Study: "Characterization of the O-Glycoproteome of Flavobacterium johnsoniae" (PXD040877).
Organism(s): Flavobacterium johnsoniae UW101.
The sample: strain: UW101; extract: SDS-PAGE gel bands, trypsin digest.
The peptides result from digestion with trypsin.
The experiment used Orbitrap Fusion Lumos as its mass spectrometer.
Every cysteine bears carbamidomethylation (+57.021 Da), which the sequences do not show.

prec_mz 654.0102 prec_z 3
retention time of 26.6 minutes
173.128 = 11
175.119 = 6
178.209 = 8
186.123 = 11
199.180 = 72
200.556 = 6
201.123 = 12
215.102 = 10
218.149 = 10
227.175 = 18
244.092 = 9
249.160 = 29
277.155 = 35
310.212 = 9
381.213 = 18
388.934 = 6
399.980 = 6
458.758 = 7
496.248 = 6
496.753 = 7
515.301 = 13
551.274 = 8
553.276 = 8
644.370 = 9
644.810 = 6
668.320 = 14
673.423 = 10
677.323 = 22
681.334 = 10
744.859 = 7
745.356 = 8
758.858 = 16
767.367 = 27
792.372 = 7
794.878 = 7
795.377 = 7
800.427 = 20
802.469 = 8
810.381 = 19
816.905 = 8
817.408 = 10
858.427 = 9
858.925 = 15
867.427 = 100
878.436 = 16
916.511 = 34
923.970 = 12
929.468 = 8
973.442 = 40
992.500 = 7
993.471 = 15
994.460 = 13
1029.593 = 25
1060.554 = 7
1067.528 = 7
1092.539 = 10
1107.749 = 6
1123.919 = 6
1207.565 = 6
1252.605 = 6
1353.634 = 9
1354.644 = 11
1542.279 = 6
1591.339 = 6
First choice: LITVTNRIDEHTADYAK (99%)
Modified residues: none | Theoretical neutral mass: 1959.0062 Da | Cleavages seen: 7 of 16 | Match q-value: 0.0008 | Protein match: PpiC-type peptidyl-prolyl cis-trans isomerase (Fjoh_1949, A5FII5) | Position in protein: 410-426 | Residues the ladder does not order: T5-H11, T12-D14, A16-K17
Peak assignments:
199.18 → a2
201.12 → y2-NH3
218.15 → y2
227.18 → b2
310.21 → b3-H2O
381.21 → y3
668.32 → y6
758.86 → y13-NH3++
767.37 → y13++
816.91 → y14++
817.41 → y14++ iso1
858.43 → y15-H2O++
858.93 → y15-H2O++ iso1
867.43 → y15++
923.97 → y16++
Probably mixed in: YLINEKGELVK/2 at m/z 653.37, with b2 277.16, y6 673.42, y7 802.47, y8 916.51, y9 1029.59